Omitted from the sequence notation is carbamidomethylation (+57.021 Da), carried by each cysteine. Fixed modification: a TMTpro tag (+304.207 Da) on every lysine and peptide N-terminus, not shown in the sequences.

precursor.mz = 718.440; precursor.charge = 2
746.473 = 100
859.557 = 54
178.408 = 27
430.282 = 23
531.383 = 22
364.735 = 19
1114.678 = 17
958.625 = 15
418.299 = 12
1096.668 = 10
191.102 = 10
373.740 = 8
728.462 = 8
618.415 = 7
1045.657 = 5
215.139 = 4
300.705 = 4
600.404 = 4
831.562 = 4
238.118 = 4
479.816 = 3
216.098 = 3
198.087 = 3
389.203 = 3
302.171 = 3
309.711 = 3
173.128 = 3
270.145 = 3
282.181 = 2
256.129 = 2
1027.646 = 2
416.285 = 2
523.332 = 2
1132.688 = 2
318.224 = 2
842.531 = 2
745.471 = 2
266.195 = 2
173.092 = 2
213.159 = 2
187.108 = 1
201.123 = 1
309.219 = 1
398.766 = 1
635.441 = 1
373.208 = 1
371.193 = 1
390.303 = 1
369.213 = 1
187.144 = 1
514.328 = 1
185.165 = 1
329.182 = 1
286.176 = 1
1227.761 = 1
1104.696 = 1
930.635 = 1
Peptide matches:
1) LISQIVSSITA (confidence 99%)
Share of listed intensity explained: 71%
Neutral mass: 1434.865 Da
Order not fixed by the main ion series: T10-A11
Marked peaks:
191.102	y2
418.299	b1
531.383	b2
618.415	b3
746.473	b4
859.557	b5
958.625	b6
1045.657	b7
1132.688	b8
173.092	y2-H2O
286.176	y3-H2O
373.208	y4-H2O
600.404	b3-H2O
728.462	b4-H2O
842.531	b5-NH3
1027.646	b7-H2O
1114.678	b8-H2O
1227.761	b9-H2O
390.303	a1
831.562	a5
930.635	a6
1104.696	a8
173.128	internal IS-CO
185.165	internal IV-CO
187.108	internal VS
187.144	internal IT-CO
198.087	internal SQ-H2O
201.123	internal IS
213.159	internal IV
215.139	internal IT
216.098	internal SQ
302.171	internal SIT
329.182	internal ISQ
389.203	internal SSIT

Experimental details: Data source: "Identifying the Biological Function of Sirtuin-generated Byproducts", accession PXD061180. The sample derives from Homo sapiens. The sample: strain: HCT116; material: cell lysate; extract: soluble fraction after 48-58 °C heat gradient; multiplexed treatments: water control, O-acetyl-ADP-ribose, ADP-ribose, nicotinamide, NAD, AMP (1 mM each). The digest was prepared with trypsin. Precursors were fragmented using HCD; instrument: Orbitrap Fusion Lumos.